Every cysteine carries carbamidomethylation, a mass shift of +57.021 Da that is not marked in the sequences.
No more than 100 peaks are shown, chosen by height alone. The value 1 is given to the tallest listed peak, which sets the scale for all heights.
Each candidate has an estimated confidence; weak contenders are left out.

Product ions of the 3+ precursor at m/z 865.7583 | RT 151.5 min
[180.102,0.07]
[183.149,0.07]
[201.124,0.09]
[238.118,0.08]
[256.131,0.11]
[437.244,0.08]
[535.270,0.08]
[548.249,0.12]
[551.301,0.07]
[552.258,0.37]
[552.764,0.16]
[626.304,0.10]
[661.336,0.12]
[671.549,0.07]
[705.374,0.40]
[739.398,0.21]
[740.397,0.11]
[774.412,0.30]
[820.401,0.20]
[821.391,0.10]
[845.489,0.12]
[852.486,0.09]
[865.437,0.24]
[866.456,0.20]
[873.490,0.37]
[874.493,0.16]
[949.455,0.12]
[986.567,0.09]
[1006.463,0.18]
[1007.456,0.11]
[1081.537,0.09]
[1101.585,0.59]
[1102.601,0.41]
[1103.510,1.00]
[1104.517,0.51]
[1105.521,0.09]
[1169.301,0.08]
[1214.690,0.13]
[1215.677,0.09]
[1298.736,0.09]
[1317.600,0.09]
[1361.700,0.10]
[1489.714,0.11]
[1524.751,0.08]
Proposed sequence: ERFDLLVLDLM[Oxidation]MPGEDGLSICR (confidence 70%) / ERFDLLVLDLMM[Oxidation]PGEDGLSICR (confidence 30%)
Localization is not certain.
Organism: Cupriavidus metallidurans
Measured neutral mass: 2594.253 Da
Interpreted peaks (best match): internal-LS (201.12), b7 2+ (437.24), y4 (535.27), b4 (548.25), b9 2+ (551.30), y10 2+ (552.26), y10 2+ iso1 (552.76), b5 (661.34), y6 (705.37), b6 (774.41), y7 (820.40), a7 (845.49), b7 (873.49), b7 iso1 (874.49), y8 (949.46), b8 (986.57), y9 (1006.46), b9 (1101.59), y10 (1103.51), y10 iso1 (1104.52), y10 iso2 (1105.52), b10 (1214.69), y12-CH4SO (1317.60), b11 (1361.70)

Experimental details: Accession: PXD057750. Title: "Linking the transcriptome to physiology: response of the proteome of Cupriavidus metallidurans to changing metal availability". The sample was prepared from Cupriavidus metallidurans CH34. Conditions of this sample: medium: Tris-buffered mineral salt medium with sodium gluconate. The peptides result from digestion with trypsin. For these measurements the instrument was Orbitrap Exploris 480 and fragmentation was done by HCD.